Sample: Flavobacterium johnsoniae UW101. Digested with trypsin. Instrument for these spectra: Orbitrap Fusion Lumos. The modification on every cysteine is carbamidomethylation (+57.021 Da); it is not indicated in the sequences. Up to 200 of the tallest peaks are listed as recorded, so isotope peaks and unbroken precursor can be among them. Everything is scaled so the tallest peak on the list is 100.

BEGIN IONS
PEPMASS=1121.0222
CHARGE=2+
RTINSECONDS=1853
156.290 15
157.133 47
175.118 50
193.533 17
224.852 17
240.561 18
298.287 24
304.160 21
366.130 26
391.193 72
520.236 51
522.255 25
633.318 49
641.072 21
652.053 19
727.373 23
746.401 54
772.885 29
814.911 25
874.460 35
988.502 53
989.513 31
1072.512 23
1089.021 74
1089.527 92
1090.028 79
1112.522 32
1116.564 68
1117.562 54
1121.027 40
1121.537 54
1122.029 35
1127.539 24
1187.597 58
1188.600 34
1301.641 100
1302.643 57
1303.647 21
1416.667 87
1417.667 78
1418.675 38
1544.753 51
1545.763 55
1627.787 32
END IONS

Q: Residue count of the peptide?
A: 19 amino acid residues.

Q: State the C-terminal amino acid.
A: It is arginine (R).

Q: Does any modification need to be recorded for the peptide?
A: Yes (oxidation on M6).

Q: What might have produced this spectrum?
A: AISDYM(ox)KDNAQNQLLESER
Match confidence: high

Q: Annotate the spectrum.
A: 157.133 [a2] | 175.118 [y1] | 304.160 [y2] | 366.130 [int(SDY)] | 391.193 [y3] | 520.236 [y4] | 633.318 [y5] | 746.401 [y6] | 772.885 [y13++] | 874.460 [y7] | 988.502 [y8] | 989.513 [y8 isotope] | 1089.021 [precursor-CH4SO++] | 1089.527 [precursor-CH4SO++ isotope] | 1090.028 [precursor-CH4SO++ 2nd isotope] | 1116.564 [y9] | 1117.562 [y9 isotope] | 1121.027 [precursor++] | 1121.537 [precursor++ isotope] | 1187.597 [y10] | 1188.600 [y10 isotope] | 1301.641 [y11] | 1302.643 [y11 isotope] | 1303.647 [y11 2nd isotope] | 1416.667 [y12] | 1417.667 [y12 isotope] | 1418.675 [y12 2nd isotope] | 1544.753 [y13] | 1545.763 [y13 isotope]

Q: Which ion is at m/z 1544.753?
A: Ion y13 is the peak at m/z 1544.753: the last 13 residues (KDNAQNQLLESER), charge 1+.